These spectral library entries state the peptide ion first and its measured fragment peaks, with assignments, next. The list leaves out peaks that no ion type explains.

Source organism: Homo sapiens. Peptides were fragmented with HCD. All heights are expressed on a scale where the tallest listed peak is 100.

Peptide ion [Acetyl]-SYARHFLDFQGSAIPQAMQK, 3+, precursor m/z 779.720
	120.0815 | 23% imm(F)
	129.1028 | 6% y(1)-18
	136.0764 | 9% imm(Y)
	147.1135 | 6% y(1)
	226.1198 | 9% internal PQ
	258.1447 | 8% y(2)-17
	275.1723 | 4% y(2)
	297.1572 | 13% internal PQA
	351.6851 | 8% y(6)(2+)
	402.6939 | 13% b(6)(2+)
	406.2151 | 7% y(3)
	428.1976 | 6% internal PQAM
	459.2371 | 7% b(7)(2+)
	477.2507 | 12% y(4)
	516.7510 | 64% b(8)(2+)
	520.2530 | 9% b(4)
	556.2595 | 9% internal PQAMQ
	590.2847 | 13% b(9)(2+)
	654.3155 | 24% b(10)(2+)
	657.3119 | 19% b(5)
	682.8267 | 15% b(11)(2+)
	685.3372 | 5% y(6)-17
	702.3636 | 100% y(6)
	717.3381 | 24% b(12)-18(2+)
	726.3414 | 14% b(12)(2+)
	752.8564 | 23% b(13)-18(2+)
	761.8604 | 16% b(13)(2+)
	776.3909 | 4% a(6)
	804.3828 | 15% b(6)
	815.4507 | 10% y(7)
	818.4056 | 7% b(14)(2+)
	886.4835 | 9% y(8)
	917.4708 | 9% b(7)
	973.5186 | 8% y(9)
	1030.5386 | 28% y(10)
	1032.4965 | 27% b(8)
	1141.5822 | 5% y(11)-17
	1179.5653 | 10% b(9)
P(correct): 0.90

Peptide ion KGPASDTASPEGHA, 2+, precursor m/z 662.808
	101.1078 | 6% a(1)
	102.0549 | 5% imm(E)
	110.0716 | 100% imm(H)
	127.0864 | 5% internal GP-28
	155.0812 | 6% internal GP
	167.0926 | 15% internal GH-28
	169.0967 | 6% b(2)-17
	195.0872 | 18% internal GH
	209.1028 | 4% y(2)-18
	226.1187 | 5% internal GPA
	227.1143 | 48% y(2)
	284.1359 | 30% y(3)
	510.2304 | 43% y(5)
	556.2707 | 15% b(6)
	561.2387 | 6% y(12)-18(2+)
	570.2482 | 14% y(12)(2+)
	597.2617 | 22% y(6)
	598.7623 | 5% y(13)(2+)
	618.2855 | 24% b(13)(2+)
	653.8055 | 24% precursor-18(2+)
	654.2973 | 22% precursor-17(2+)
	668.2941 | 6% y(7)
	728.3537 | 6% b(8)
	769.3440 | 14% y(8)
	797.3813 | 5% b(9)-18
	815.3831 | 20% b(9)
	884.3707 | 5% y(9)
	953.3817 | 5% y(10)-18
	971.4108 | 29% y(10)
	1041.4698 | 17% b(11)
	1042.4536 | 11% y(11)
	1080.4967 | 6% b(12)-18
	1098.5060 | 37% b(12)
	1196.5063 | 17% y(13)
P(correct): 0.99

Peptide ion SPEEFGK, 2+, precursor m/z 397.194
	120.0832 | 13% imm(F)
	129.1046 | 55% y(1)-18
	130.0883 | 27% y(1)-17
	147.1156 | 27% y(1)
	157.0998 | 89% a(2)
	185.0946 | 38% b(2)
	186.1265 | 13% y(2)-18
	199.1112 | 14% internal PE-28
	204.1374 | 54% y(2)
	227.1054 | 35% internal PE
	351.2094 | 57% y(3)
	353.6802 | 70% y(6)(2+)
	356.1503 | 11% internal PEE
	462.2423 | 26% y(4)-18
	480.2533 | 40% y(4)
	591.2861 | 45% y(5)-18
	609.2972 | 100% y(5)
	706.3523 | 26% y(6)
P(correct): 0.99

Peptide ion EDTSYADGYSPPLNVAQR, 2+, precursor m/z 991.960
	136.0755 | 8% imm(Y)
	175.1188 | 4% y(1)
	303.1771 | 2% y(2)
	374.2133 | 16% y(3)
	415.1451 | 8% b(4)-18
	578.2095 | 4% b(5)-18
	587.3221 | 4% y(5)
	649.2419 | 4% b(6)-18
	797.4543 | 4% y(7)
	877.4894 | 4% y(8)-17
	894.5135 | 100% y(8)
	981.5473 | 55% y(9)
	982.9566 | 3% precursor-18(2+)
	1144.6128 | 11% y(10)
	1201.6366 | 27% y(11)
	1316.6580 | 18% y(12)
	1387.6823 | 21% y(13)
P(correct): 0.99

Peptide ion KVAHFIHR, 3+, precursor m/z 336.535
	110.0714 | 62% imm(H)
	120.0809 | 84% imm(F)
	156.5923 | 5% y(2)(2+)
	158.0924 | 4% y(1)-17
	175.1188 | 67% y(1)
	181.1082 | 12% internal AH-28
	209.1027 | 28% internal AH
	210.1237 | 6% b(4)-17(2+)
	251.1486 | 3% internal IH
	283.6561 | 5% b(5)-17(2+)
	285.1336 | 12% internal HF
	286.6684 | 13% y(4)(2+)
	294.1657 | 12% y(2)-18
	295.1515 | 11% y(2)-17
	308.1706 | 17% internal VAH
	312.1775 | 78% y(2)
	330.8585 | 27% precursor-17(3+)
	355.1978 | 77% y(5)(2+)
	356.1687 | 6% internal AHF
	390.7168 | 45% y(6)(2+)
	398.2191 | 4% internal HFI
	408.2710 | 4% a(4)
	419.2401 | 24% b(4)-17
	425.2612 | 79% y(3)
	436.2667 | 20% b(4)
	440.2519 | 33% y(7)(2+)
	555.3073 | 4% y(4)-17
	566.3113 | 6% b(5)-17
	572.3297 | 100% y(4)
	709.3822 | 16% y(5)
	780.4296 | 4% y(6)
P(correct): 0.99

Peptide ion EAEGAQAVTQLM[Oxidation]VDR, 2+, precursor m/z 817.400
	101.0719 | 65% imm(Q)
	102.0560 | 13% a(1)
	173.0928 | 24% a(2)
	175.1204 | 100% y(1)
	183.0776 | 30% b(2)-18
	201.0879 | 15% b(2)
	240.0993 | 24% internal AEG-18
	258.1092 | 26% internal AEG
	290.1479 | 63% y(2)
	328.1642 | 14% internal GAQA
	369.1417 | 35% b(4)-18
	371.2001 | 57% y(3)-18
	387.1517 | 12% b(4)
	389.2169 | 12% y(3)
	440.1803 | 40% b(5)-18
	568.2382 | 12% b(6)-18
	585.3410 | 13% y(5)-64
	639.2744 | 32% b(7)-18
	649.3358 | 15% y(5)
	814.4464 | 81% y(7)-64
	878.4444 | 86% y(7)
	913.5200 | 51% y(8)-64
	977.5135 | 38% y(8)
	1048.5465 | 40% y(9)
	1176.6019 | 25% y(10)
P(correct): 0.95